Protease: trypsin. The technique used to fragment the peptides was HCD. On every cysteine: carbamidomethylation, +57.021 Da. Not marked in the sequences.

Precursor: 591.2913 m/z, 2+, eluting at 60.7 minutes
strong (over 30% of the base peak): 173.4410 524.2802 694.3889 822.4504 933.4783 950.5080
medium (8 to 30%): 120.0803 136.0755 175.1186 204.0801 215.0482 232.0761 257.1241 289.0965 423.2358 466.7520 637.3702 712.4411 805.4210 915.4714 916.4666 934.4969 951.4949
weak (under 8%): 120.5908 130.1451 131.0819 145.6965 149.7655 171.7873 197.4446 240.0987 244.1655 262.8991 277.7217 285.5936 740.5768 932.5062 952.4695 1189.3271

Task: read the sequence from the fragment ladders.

Precursor m/z = 591.2913, charge = 2+, neutral mass = 1180.568 Da.

y series | from C-terminus | start H2O + H+ (19.018):
y1 175.1186: +156.1008 = R
y3 423.2358: +248.1172 = a mass that would fit F + T
y4 524.2802: +101.0444 = T
y5 637.3702: +113.0900 = L/I
y6 694.3889: +57.0187 = G
y7 822.4504: +128.0615 = Q
y8 950.5080: +128.0576 = Q
Last y ion to MH+: 231.07 = a mass that would fit A + C(+57.02)

From these steps alone: [gap 231.07]QQGLT[gap 248.1172]R. Mass does not tell L from I, so L stands for either.

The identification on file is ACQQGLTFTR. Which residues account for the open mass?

231.07: AC(+57.02), 231.068 by calculation
248.1172: FT, 248.116 by calculation
The whole peptide comes to 1180.566 Da, against 1180.568 measured.

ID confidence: 99%
Marked peaks: y1 = 175.1186, y3 = 423.2358, y4 = 524.2802, y5 = 637.3702, y6 = 694.3889, y7 = 822.4504, y8 = 950.5080, b2 = 232.0761, y7-NH3 = 805.4210, y8-H2O = 932.5062, y8-NH3 = 933.4783, y8-H2O++ = 466.7520, a2 = 204.0801, internal QQ = 257.1241, internal CQ = 289.0965, Imm-F = 120.0803